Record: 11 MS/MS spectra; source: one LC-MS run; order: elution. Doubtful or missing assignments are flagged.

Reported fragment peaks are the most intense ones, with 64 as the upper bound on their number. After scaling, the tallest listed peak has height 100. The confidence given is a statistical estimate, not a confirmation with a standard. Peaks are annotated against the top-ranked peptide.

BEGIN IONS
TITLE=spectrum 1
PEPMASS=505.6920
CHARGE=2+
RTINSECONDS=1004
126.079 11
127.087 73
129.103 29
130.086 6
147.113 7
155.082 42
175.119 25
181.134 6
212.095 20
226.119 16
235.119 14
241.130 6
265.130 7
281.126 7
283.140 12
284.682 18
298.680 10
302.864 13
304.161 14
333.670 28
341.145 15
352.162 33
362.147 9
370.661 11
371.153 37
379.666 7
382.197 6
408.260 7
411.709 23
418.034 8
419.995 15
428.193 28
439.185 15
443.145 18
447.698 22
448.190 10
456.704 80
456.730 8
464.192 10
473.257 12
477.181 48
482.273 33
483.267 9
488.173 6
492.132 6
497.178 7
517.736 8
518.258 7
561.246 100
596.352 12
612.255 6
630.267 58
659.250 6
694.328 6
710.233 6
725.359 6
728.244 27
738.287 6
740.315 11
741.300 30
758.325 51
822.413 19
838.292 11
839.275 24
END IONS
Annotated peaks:
ion	m/z
y1	175.119
y2	304.161
y3	464.192
y4	561.246
y4++	281.126
y5	728.244
y7++	477.181
b2	155.082
b3	283.140
y5-H3PO4	630.267
y5-H2O	710.233
y6-H3PO4	758.325
y6-H2O	838.292
y6-NH3	839.275
y6-H3PO4++	379.666
y7-H3PO4++	428.193
b3-H2O	265.130
b4-H3PO4	352.162
b7-H3PO4	738.287
a2	127.087
precursor-H3PO4++	456.704
precursor-NH3++	497.178
int. PQ	226.119
Candidates, best first:
1. GPQS[Phospho]PC[Carbamidomethyl]ER, near certain, 99%

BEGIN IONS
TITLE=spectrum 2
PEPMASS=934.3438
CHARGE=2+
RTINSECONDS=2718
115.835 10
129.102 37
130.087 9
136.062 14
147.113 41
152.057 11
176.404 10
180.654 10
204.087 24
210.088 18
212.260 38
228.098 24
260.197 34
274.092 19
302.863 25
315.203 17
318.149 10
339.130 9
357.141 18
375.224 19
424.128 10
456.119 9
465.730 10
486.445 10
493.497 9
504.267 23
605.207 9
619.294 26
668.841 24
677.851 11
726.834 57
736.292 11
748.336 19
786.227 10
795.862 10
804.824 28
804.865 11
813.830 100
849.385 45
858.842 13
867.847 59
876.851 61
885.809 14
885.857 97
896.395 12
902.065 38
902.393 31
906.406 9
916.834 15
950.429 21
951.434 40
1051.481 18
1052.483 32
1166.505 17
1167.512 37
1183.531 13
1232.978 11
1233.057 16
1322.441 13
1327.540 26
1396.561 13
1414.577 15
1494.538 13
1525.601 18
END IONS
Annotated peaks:
ion	m/z
y1	147.113
y2	260.197
y3	375.224
y4	504.267
y5	619.294
y6	748.336
y7	849.385
y8	950.429
y9	1051.481
y10	1166.505
y1-H2O	129.102
y1-NH3	130.087
b3-H2O	228.098
b4-H2O	357.141
Candidates, best first:
1. GSTES[Phospho]C[Carbamidomethyl]N[Deamidated]TTTEDEDLK, very likely, 90%

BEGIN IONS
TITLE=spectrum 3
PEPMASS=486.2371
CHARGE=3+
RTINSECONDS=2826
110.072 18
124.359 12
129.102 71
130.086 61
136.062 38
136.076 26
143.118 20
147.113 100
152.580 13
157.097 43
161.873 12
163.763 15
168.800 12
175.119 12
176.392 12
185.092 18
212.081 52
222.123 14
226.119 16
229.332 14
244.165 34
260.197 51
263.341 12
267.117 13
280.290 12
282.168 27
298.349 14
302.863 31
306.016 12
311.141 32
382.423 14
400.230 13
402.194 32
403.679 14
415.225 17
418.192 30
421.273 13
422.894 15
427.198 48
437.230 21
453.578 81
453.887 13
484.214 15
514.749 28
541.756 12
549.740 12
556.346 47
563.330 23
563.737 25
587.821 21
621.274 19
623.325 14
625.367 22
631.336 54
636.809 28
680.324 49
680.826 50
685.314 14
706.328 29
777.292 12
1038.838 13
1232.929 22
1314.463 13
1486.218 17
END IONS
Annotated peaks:
ion	m/z
y1	147.113
y2	260.197
y5	556.346
y11++	636.809
y12++	680.324
y12+++	453.887
b2	185.092
b5	484.214
b6	621.274
b6++	311.141
b10++	563.737
y1-H2O	129.102
y1-NH3	130.086
y6-H3PO4	625.367
y11-H3PO4++	587.821
y12-H3PO4++	631.336
b8-H3PO4++	402.194
b10-H3PO4++	514.749
a2	157.097
precursor-H3PO4+++	453.578
int. PQ	226.119
imm(H)	110.072
y12++ 13C	680.826
Candidates, best first:
1. PSNANHLS[Phospho]PQALK, near certain, 99%

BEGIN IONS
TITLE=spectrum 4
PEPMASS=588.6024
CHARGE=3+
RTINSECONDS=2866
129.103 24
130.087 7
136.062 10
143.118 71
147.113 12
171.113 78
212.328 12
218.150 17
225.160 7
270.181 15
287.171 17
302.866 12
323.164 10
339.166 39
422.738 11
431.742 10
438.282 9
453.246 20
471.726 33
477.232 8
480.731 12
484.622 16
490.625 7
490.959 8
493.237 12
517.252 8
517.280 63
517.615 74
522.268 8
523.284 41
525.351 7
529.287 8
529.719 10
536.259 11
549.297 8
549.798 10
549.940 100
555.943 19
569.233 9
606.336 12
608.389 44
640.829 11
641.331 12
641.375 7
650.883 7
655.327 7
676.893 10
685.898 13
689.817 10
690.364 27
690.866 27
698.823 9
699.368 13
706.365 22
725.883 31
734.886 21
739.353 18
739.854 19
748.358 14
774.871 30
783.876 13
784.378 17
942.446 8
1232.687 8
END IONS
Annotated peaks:
ion	m/z
y1	147.113
y2	218.150
y5	569.233
y9++	529.719
b2	171.113
b3	270.181
b5	525.351
b6	706.365
y1-H2O	129.103
y1-NH3	130.087
y3-H3PO4	287.171
y9-H3PO4++	480.731
y12-H3PO4++	698.823
y13-H3PO4++	748.358
y14-H3PO4++	783.876
b6-H3PO4	608.389
b10-H3PO4++	549.297
a2	143.118
precursor-H3PO4+++	555.943
int. VVRT[Phospho]	536.259
b10-H3PO4++ 13C	549.798
y14-H3PO4++ 13C	784.378
Candidates, best first:
1. VAVVRT[Phospho]PPKS[Phospho]PSS[Phospho]AK, very likely, 85%
2. VAVVRT[Phospho]PPKS[Phospho]PS[Phospho]SAK, long shot, 10%

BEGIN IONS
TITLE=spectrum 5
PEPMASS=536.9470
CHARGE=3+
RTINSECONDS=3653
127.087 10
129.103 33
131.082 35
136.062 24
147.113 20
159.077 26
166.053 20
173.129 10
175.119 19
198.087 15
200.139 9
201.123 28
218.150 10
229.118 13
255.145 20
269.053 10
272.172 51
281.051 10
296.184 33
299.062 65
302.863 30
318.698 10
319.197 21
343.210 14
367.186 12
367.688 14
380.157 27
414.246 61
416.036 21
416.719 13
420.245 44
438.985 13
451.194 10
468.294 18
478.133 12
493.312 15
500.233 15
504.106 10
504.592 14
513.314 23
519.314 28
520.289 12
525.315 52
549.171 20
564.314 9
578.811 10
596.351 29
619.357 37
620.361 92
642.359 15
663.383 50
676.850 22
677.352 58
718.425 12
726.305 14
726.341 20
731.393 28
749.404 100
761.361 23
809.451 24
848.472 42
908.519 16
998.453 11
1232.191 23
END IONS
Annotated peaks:
ion	m/z
y1	147.113
y2	218.150
y3	319.197
y4	420.245
y5	519.314
y6	620.361
y7	749.404
y8	848.472
b2	269.053
b7	761.361
y1-H2O	129.103
y2-H2O	200.139
y2-NH3	201.123
y7-H2O	731.393
b6-H3PO4	564.314
b7-H3PO4	663.383
int. PKPAV	493.312
Candidates, best first:
1. TS[Phospho]PKPAVVETVTTAK, very likely, 85%
2. T[Phospho]SPKPAVVETVTTAK, long shot, 10%

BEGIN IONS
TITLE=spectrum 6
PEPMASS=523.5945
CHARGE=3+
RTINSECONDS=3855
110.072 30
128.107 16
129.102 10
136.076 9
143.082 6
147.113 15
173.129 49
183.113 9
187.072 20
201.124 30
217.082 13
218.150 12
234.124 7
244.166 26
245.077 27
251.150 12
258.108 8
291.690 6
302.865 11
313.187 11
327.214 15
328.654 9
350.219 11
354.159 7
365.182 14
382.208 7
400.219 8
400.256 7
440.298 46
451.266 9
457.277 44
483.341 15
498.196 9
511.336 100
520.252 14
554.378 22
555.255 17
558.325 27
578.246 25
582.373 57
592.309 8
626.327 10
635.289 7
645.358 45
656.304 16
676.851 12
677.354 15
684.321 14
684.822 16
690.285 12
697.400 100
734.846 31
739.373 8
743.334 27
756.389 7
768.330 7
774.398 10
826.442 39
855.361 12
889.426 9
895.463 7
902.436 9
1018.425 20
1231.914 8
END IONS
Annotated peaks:
ion	m/z
y1	147.113
y2	244.166
y4	498.196
y7	768.330
y8	855.361
y9	1018.425
y10++	578.246
y12++	684.321
y13++	734.846
b2	201.124
y1-H2O	129.102
y3-H3PO4	313.187
y4-H3PO4	400.219
b2-H2O	183.113
a2	173.129
int. VLH	350.219
int. TVLH	451.266
imm(H)	110.072
imm(Y)	136.076
y12++ 13C	684.822
Candidates, best first:
1. VTVLHYSGNVSS[Phospho]PK picked at isotope +1, likely, 80%
2. VTVLHYSGNVS[Phospho]SPK picked at isotope +1, long shot, 10%

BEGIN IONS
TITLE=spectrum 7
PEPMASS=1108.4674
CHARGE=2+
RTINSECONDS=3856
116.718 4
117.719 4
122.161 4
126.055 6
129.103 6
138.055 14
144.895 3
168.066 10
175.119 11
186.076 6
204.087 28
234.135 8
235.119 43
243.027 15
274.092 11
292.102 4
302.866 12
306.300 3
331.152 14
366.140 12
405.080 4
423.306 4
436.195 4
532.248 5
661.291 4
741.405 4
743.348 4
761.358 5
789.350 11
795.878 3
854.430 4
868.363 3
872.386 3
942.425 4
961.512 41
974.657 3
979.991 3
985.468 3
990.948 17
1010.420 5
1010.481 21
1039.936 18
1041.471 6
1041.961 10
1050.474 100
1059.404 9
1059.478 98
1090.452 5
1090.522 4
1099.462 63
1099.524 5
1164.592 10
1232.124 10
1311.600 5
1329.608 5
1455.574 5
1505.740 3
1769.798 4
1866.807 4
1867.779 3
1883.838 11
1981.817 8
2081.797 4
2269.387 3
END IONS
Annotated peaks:
ion	m/z
y1	175.119
y4	532.248
y5	661.291
y6	789.350
y11	1455.574
y15	1867.779
y16	1981.817
y17++	1039.936
b2	235.119
b4	436.195
b7	761.358
y8-H3PO4	985.468
y9-H3PO4	1099.524
y15-H3PO4	1769.798
y16-H3PO4	1883.838
y16-H3PO4++	942.425
y17-H3PO4++	990.948
b3-H2O	331.152
b7-H2O	743.348
b8-H2O	872.386
b12-H3PO4	1329.608
precursor-H3PO4++	1059.478
precursor-H2O++	1099.462
Candidates, best first:
1. HPNSPLDEENLT[Phospho]QENQDR, near certain, 99%

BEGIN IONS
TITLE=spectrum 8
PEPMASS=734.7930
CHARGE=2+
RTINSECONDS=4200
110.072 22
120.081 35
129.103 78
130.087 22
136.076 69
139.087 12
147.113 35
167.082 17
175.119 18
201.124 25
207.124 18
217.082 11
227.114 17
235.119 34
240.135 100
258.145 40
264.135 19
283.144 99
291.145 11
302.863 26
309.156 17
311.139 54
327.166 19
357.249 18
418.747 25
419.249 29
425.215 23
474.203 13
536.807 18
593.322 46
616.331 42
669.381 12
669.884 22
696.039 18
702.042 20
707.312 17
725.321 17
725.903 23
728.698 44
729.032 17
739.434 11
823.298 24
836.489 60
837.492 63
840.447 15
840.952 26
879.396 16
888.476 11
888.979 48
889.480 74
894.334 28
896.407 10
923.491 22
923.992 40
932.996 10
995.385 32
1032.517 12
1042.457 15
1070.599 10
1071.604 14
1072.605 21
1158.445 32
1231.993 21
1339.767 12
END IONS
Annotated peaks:
ion	m/z
y2	227.114
y4	425.215
y8	823.298
y9	894.334
y10	995.385
y11	1158.445
b2	311.139
b3	474.203
y8-H3PO4	725.321
a2	283.144
imm(H)	110.072
imm(F)	120.081
imm(Y)	136.076
Candidates, best first:
1. FYYTAGSSS[Phospho]PTHA, likely, 70%
2. FYYTAGSS[Phospho]SPTHA, long shot, 15%
3. FYYTAGS[Phospho]SSPTHA, long shot, 10%

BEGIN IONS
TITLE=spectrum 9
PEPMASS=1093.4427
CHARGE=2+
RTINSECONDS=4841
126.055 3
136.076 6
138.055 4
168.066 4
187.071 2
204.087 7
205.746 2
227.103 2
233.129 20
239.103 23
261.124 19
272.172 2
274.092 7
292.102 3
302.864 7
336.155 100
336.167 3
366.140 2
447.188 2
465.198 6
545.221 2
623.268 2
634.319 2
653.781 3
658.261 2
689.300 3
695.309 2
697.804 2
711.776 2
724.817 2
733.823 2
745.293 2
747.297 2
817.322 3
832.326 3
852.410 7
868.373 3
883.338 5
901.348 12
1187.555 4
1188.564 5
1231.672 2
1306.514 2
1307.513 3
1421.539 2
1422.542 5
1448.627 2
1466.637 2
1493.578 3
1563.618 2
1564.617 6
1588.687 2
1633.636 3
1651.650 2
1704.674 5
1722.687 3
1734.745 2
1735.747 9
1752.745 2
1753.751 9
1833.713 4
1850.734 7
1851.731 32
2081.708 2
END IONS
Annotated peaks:
ion	m/z
y2	239.103
y3	336.155
y4	465.198
y6	623.268
y12	1187.555
b6	658.261
b7	745.293
b8	832.326
b12	1306.514
b13	1421.539
b15	1563.618
b18	1850.734
y4-H2O	447.188
b9-H3PO4	901.348
b14-H3PO4++	697.804
int. DA	187.071
int. EP	227.103
int. PY-CO	233.129
int. PY	261.124
imm(Y)	136.076
y12 13C	1188.564
b12 13C	1307.513
Candidates, best first:
1. TATC[Carbamidomethyl]HSSSS[Phospho]PPIDAASAEPYG, near certain, 98%

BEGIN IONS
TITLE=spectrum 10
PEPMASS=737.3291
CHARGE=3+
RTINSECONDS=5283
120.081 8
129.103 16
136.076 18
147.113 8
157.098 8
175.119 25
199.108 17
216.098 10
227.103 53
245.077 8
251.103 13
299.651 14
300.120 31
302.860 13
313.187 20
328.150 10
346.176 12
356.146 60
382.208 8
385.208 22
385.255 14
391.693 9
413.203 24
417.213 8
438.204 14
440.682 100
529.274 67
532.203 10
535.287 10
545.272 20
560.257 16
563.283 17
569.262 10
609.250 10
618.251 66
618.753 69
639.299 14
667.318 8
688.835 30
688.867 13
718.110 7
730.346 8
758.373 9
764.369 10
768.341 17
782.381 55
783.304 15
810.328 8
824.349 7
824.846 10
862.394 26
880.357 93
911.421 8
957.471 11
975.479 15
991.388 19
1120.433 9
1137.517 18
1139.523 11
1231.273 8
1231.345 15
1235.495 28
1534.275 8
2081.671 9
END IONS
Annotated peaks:
ion	m/z
y1	175.119
y4	529.274
y6	783.304
y7	880.357
y7++	440.682
y10	1235.495
y10++	618.251
y14++	824.349
b3	313.187
b5	563.283
b8	862.394
b9	975.479
y5-H3PO4++	299.651
y7-H3PO4	782.381
y7-H3PO4++	391.693
y8-H3PO4	911.421
y8-H2O	991.388
y9-H2O	1120.433
y10-H3PO4	1137.517
y10-H3PO4++	569.262
y10-H2O++	609.250
b4-H2O	382.208
b5-H2O	545.272
b7-NH3	730.346
b9-H2O	957.471
a5	535.287
int. PE-CO	199.108
int. QS	216.098
int. PE	227.103
int. SY	251.103
int. PSD	300.120
int. PEE	356.146
int. PSDL	413.203
int. PSDLPE	639.299
imm(Y)	136.076
y10++ 13C	618.753
y14++ 13C	824.846
Candidates, best first:
1. LAQSYPSDLPEEPSS[Phospho]PQER, very likely, 95%

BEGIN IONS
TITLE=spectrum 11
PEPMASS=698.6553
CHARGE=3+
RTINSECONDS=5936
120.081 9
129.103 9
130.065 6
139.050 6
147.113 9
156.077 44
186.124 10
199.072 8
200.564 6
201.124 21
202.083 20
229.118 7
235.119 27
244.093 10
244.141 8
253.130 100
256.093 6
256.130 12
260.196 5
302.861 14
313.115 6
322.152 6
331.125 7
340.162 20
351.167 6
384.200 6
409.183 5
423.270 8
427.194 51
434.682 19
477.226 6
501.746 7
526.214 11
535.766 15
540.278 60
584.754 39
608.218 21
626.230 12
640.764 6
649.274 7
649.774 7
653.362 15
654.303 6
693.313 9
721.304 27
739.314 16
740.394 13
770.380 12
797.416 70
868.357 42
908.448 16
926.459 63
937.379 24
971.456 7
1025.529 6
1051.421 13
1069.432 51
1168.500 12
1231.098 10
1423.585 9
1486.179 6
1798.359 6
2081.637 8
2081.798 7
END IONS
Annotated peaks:
ion	m/z
y1	156.077
y2	253.130
y3	340.162
y4	427.194
y5	540.278
y6	653.362
y7	740.394
y8	797.416
y9	926.459
y10	1025.529
b2	244.141
b6	626.230
b7	739.314
b8	868.357
b8++	434.682
b10	1069.432
b11	1168.500
b11++	584.754
b12++	649.274
b14++	721.304
y2-H2O	235.119
y3-H2O	322.152
y4-H2O	409.183
y9-H2O	908.448
b4-H3PO4	384.200
b6-H2O	608.218
b8-H3PO4	770.380
b9-H2O	937.379
b10-H3PO4	971.456
b10-H2O	1051.421
b10-H2O++	526.214
b11-H3PO4++	535.766
b12-NH3++	640.764
b14-H2O	1423.585
int. SL	201.124
int. SN	202.083
int. VE	229.118
int. ESN-H2O	313.115
int. ESN	331.125
b12++ 13C	649.774
Candidates, best first:
1. RSS[Phospho]AGSLESNVEGSIISSPH, very likely, 85%
2. RS[Phospho]SAGSLESNVEGSIISSPH, long shot, 10%

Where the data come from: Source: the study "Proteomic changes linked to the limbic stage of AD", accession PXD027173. Origin (species): Homo sapiens. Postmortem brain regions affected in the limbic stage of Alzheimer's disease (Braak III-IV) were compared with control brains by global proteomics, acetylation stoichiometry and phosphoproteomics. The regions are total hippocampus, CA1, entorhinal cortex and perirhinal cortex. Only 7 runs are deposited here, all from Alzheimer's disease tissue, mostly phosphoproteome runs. Sample details: material: brain tissue, entorhinal cortex; clinical group: Alzheimer's disease (Braak stage III-IV); extract: Fe(III)-IMAC phosphopeptide enrichment. The proteins were cleaved with trypsin. Recorded with HCD fragmentation (instrument: Q Exactive HF).